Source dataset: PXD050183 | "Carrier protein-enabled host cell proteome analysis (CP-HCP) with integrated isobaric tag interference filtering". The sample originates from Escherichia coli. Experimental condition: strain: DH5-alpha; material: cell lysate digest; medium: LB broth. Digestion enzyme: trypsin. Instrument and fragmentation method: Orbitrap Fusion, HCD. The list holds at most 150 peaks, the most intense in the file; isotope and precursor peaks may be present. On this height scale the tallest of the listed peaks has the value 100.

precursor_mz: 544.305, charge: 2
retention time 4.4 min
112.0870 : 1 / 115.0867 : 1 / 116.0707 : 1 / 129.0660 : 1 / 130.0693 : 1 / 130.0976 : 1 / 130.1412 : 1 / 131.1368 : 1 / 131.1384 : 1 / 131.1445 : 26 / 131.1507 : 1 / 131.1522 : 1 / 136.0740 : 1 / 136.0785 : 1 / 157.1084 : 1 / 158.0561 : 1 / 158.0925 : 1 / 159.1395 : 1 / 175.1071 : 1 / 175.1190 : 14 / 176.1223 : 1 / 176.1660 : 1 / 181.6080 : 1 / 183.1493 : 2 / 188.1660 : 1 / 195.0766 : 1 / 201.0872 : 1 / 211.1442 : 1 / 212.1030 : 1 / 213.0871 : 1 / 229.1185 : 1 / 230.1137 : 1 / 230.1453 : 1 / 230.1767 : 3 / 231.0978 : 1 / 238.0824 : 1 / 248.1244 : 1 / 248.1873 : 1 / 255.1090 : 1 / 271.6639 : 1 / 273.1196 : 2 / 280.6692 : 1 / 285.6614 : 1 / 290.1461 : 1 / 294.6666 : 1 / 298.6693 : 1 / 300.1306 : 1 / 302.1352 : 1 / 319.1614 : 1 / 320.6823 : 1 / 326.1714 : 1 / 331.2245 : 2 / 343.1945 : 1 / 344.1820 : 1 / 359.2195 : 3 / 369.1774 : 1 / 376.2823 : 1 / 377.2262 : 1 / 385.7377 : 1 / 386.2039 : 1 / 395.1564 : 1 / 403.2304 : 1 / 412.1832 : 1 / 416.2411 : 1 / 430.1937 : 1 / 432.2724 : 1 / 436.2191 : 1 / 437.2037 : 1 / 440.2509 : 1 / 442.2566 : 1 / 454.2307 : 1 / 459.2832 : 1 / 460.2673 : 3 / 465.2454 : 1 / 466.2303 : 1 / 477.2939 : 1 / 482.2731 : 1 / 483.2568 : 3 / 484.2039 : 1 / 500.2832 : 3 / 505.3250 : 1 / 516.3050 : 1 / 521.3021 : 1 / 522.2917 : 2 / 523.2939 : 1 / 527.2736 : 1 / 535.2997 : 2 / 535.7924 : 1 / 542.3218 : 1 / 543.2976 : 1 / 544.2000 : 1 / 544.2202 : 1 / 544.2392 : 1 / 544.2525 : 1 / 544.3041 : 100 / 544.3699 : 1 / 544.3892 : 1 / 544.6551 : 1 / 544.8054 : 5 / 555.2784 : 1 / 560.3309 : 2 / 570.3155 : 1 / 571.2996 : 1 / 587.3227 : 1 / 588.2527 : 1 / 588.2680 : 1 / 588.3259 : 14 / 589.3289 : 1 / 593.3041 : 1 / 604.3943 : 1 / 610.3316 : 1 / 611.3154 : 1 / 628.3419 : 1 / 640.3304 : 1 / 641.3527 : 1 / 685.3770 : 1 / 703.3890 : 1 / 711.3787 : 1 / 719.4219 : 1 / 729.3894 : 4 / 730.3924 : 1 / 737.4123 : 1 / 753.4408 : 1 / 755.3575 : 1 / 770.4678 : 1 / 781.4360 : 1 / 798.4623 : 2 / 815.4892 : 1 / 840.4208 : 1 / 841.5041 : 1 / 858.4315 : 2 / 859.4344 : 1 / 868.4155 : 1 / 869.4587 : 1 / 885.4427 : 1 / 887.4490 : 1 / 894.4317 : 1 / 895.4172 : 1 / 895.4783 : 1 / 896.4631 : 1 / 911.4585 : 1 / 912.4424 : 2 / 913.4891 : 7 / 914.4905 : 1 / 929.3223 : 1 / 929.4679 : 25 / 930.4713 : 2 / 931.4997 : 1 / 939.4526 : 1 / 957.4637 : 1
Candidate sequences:
* (tmt)-ETQPIDR: near certain
Matched intensity: 75%
Source protein: Protein YciN (yciN, P0AB63)
Taxon: Escherichia coli
Observed mass: 1086.595 Da
Interpreted peaks:
imm. R-NH3: 112.0870
reporter: 130.1412
reporter: 131.1368
reporter: 131.1384
reporter: 131.1445
reporter: 131.1507
y(1)-H2O: 157.1084
y(1)-NH3: 158.0925
y(1): 175.1190
y(1) M+1: 176.1223
internal PI-CO: 183.1493
internal PI: 211.1442
internal TQ-H2O: 212.1030
internal ID: 229.1185
internal TQ: 230.1137
y(2)-NH3: 273.1196
y(2): 290.1461
internal PID: 326.1714
a(1): 331.2245
b(1): 359.2195
y(3)-NH3: 386.2039
y(3): 403.2304
a(2): 432.2724
internal TQPI: 440.2509
b(2)-H2O: 442.2566
internal QPID: 454.2307
b(2): 460.2673
y(4)-H2O: 482.2731
y(4)-NH3: 483.2568
y(4): 500.2832
parent-H2O^2+: 535.2997
parent-NH3^2+: 535.7924
parent^2+: 544.3041
a(3): 560.3309
b(3)-H2O: 570.3155
b(3)-NH3: 571.2996
b(3): 588.3259
b(3) M+1: 589.3289
y(5)-H2O: 610.3316
y(5)-NH3: 611.3154
y(5): 628.3419
b(4): 685.3770
y(6)-H2O: 711.3787
y(6): 729.3894
y(6) M+1: 730.3924
a(5): 770.4678
b(5)-NH3: 781.4360
b(5): 798.4623
b(6)-H2O: 895.4783
b(6)-NH3: 896.4631
b(6): 913.4891
b(6) M+1: 914.4905